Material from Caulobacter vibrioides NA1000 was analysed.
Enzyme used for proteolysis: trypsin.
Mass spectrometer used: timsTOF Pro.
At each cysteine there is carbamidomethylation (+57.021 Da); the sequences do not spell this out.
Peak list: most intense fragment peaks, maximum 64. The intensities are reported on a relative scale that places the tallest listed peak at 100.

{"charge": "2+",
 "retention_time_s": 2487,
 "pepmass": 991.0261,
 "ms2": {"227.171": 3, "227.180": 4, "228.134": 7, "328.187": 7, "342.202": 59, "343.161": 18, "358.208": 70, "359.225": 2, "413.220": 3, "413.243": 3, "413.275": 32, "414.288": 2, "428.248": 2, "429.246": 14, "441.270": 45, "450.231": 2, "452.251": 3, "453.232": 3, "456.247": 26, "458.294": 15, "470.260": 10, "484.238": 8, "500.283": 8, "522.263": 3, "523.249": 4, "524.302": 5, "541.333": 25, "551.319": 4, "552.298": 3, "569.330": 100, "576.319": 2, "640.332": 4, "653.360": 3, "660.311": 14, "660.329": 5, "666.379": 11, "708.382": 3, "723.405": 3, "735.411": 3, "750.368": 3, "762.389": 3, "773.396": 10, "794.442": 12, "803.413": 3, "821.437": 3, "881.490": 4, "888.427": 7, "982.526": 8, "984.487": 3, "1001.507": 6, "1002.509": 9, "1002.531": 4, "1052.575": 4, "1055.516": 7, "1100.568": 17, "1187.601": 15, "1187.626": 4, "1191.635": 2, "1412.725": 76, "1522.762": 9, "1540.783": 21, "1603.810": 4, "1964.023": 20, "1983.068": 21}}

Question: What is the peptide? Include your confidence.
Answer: LLDVQPGASVLDLCAAPGGK
Estimated confidence: 0.99

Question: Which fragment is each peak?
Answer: {"b2": 227.180, "VQ internal": 228.134, "LDV internal": 328.187, "b3": 342.202, "DVQ internal": 343.161, "y4": 358.208, "a4": 413.275, "y5": 429.246, "b4": 441.270, "LDVQ internal": 456.247, "y6": 500.283, "a5": 541.333, "b5-H2O": 551.319, "b5-NH3": 552.298, "b5": 569.330, "y7": 660.311, "b6": 666.379, "b7": 723.405, "y16-NH3^2+": 762.389, "y8": 773.396, "b8": 794.442, "y9": 888.427, "precursor-NH3^2+": 982.526, "y10-NH3": 984.487, "y10": 1001.507, "y11": 1100.568, "y12": 1187.601, "b12-NH3": 1191.635, "y15": 1412.725, "y16-H2O": 1522.762, "y16": 1540.783}